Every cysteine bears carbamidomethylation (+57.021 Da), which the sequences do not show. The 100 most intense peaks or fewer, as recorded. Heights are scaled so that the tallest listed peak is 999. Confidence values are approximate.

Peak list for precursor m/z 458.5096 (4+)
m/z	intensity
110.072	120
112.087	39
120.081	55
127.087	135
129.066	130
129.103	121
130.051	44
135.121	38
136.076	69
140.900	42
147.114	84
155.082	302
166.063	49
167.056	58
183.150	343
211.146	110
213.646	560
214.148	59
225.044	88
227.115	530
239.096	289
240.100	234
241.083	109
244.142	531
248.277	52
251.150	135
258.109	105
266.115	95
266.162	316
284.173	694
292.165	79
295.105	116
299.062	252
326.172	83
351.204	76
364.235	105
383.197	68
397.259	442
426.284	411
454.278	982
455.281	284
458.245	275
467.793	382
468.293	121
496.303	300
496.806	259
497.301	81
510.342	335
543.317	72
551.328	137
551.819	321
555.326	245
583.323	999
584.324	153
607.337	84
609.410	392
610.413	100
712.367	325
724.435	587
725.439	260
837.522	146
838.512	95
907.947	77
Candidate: SRPIEEQGPLDVIIHK
Confidence: 99%
Competing matches: none found
Modified residues: none | Molecular formula: C81H135N23O25 | Monoisotopic mass: 1829.9999 Da | Cleavages seen: 13 of 15 | Organism: Homo sapiens | Precursor neutral mass: 1830.009 Da
Identified fragments: 110.072 -> imm. H; 112.087 -> imm. R-NH3; 127.087 -> int(GP-CO); 129.103 -> y1-H2O; 147.114 -> y1; 155.082 -> int(GP); 183.150 -> int(PI-CO); 211.146 -> int(PI); 227.115 -> b2-NH3; 240.100 -> int(EQ-H2O); 244.142 -> b2; 251.150 -> int(IH); 258.109 -> int(EQ); 266.162 -> y2-H2O; 284.173 -> y2; 292.165 -> b5++; 326.172 -> int(PLD); 364.235 -> int(IIH); 383.197 -> int(GPLD); 397.259 -> y3; 426.284 -> a4; 454.278 -> b4; 455.281 -> b4 isotope; 467.793 -> y8++; 468.293 -> y8++ isotope; 496.303 -> y9++; 496.806 -> y9++ isotope; 510.342 -> y4; 551.328 -> y10-H2O++; 551.819 -> y10-NH3++; 555.326 -> a5; 583.323 -> b5; 584.324 -> b5 isotope; 609.410 -> y5; 610.413 -> y5 isotope; 712.367 -> b6; 724.435 -> y6; 725.439 -> y6 isotope; 837.522 -> y7

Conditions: The material is from Homo sapiens. The technique used to fragment the peptides was HCD.